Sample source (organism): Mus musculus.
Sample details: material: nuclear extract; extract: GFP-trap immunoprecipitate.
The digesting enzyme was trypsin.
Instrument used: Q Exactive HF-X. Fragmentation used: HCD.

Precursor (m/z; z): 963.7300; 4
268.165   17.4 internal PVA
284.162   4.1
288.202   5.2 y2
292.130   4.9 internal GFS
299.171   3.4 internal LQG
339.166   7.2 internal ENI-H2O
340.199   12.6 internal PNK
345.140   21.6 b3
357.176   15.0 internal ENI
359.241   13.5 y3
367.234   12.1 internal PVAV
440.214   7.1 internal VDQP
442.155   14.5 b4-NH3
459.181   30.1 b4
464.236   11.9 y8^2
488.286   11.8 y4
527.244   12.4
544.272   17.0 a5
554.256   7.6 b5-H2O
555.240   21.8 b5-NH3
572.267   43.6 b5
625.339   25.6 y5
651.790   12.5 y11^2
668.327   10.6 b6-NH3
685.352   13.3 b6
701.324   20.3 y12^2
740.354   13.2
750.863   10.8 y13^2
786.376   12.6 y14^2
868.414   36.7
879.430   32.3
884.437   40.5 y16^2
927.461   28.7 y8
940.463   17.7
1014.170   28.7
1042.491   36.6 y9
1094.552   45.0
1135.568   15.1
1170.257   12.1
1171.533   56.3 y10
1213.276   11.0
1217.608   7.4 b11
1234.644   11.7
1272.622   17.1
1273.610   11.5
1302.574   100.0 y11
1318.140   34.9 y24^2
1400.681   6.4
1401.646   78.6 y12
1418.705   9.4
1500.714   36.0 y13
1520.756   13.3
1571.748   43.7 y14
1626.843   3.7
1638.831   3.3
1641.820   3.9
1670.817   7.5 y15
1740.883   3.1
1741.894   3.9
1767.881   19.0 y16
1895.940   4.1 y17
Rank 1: SQENILQGFSLPNKEGVDQPVAVVMEDSSQHEALR
Certainty: 99%
Modified residues: none | Molecular formula: C164H263N47O58S | Calculated mass: 3850.8796 Da | Precursor mass error: +2.9 ppm | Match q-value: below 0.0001 | Observed mass: 3850.891 Da